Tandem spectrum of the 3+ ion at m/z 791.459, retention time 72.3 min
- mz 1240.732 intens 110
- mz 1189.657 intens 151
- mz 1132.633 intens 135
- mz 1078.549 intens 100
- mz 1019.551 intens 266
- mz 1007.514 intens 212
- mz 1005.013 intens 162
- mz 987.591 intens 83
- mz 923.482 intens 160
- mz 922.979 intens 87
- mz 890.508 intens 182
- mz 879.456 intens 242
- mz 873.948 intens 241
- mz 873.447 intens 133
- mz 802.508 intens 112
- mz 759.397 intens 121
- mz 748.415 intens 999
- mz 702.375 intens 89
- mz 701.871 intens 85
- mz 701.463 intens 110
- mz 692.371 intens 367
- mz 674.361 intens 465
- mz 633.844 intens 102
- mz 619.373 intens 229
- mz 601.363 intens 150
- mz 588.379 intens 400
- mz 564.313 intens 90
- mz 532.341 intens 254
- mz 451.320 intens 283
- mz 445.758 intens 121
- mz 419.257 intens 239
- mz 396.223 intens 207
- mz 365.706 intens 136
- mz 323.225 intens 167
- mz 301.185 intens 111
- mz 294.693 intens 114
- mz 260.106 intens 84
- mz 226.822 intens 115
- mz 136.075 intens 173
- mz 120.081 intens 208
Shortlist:
- (+304.21)-MGAQVVELGPVNATIHK(+304.21) - 0.99
Modified residues: a TMTpro tag on the N-terminus and a TMTpro tag on K17 | Chemical formula: C93[13C]14H180N24[15N]4O29S | Explained intensity: 37% | Bonds covered: 11 of 16
Marked peaks: 294.693 = y2++; 451.320 = y1; 564.313 = b3; 588.379 = y2; 674.361 = b4-H2O; 692.371 = b4; 701.463 = y3; 802.508 = y4; 890.508 = b6; 987.591 = y6; 1019.551 = b7; 1132.633 = b8; 1189.657 = b9; 1240.732 = y9

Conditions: enzyme=trypsin. Tandem mass spectra were obtained on Orbitrap Fusion Lumos.